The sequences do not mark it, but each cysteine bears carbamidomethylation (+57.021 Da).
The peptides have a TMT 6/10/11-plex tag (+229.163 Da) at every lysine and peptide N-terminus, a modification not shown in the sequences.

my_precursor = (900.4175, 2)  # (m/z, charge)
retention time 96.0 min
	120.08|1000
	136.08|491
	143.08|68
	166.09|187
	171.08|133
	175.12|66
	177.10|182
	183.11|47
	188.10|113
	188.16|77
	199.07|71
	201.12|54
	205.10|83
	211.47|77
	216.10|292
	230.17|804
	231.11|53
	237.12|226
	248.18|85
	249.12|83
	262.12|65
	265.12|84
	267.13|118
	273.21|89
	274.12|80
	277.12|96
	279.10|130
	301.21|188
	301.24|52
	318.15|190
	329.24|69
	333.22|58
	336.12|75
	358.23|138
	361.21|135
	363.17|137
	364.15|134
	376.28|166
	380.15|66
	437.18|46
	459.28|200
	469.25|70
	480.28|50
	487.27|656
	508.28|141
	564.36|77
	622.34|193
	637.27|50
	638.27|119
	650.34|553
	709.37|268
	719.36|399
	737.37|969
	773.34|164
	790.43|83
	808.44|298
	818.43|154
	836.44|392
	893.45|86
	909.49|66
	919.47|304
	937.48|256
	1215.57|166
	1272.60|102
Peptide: AGEYSVTYDGFNTF, probability 0.99
Modified residues: only the fixed ones | Formula: C80[13C]4H115N16[15N]O27 | Mass error: -2.7 ppm | Matched intensity: 81% | Bonds covered: 11 of 13 | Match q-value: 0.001 | Observed mass: 1798.820 Da | Specificity: one end was not made by the enzyme
Fragment annotation: immonium F = 120.08, immonium Y = 136.08, y(1) = 166.09, GF-CO internal = 177.10, VT-H2O internal = 183.11, NT-CO internal = 188.10, VT internal = 201.12, GF internal = 205.10, NT internal = 216.10, tag ion = 230.17, TY-CO internal = 237.12, y(2)-H2O = 249.12, FN internal = 262.12, TY internal = 265.12, y(2) = 267.13, a(1) = 273.21, YD internal = 279.10, b(1) = 301.21, YDG internal = 336.12, b(2) = 358.23, y(3)-H2O = 363.17, y(3)-NH3 = 364.15, EYS internal = 380.15, a(3) = 459.28, b(3) = 487.27, a(4) = 622.34, b(4) = 650.34, a(5) = 709.37, b(5)-H2O = 719.36, b(5) = 737.37, a(6) = 808.44, b(6)-H2O = 818.43, b(6) = 836.44, a(7) = 909.49, b(7)-H2O = 919.47, b(7) = 937.48, b(9) = 1215.57, b(10) = 1272.60

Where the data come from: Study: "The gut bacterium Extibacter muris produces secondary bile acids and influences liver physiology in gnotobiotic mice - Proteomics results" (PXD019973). The sample analysed here came from Mus musculus. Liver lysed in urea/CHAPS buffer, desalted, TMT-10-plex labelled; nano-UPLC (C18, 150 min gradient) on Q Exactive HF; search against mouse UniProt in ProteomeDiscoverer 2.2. Sample details: material: liver. Digestion protease: trypsin. For these measurements the instrument was Q Exactive HF.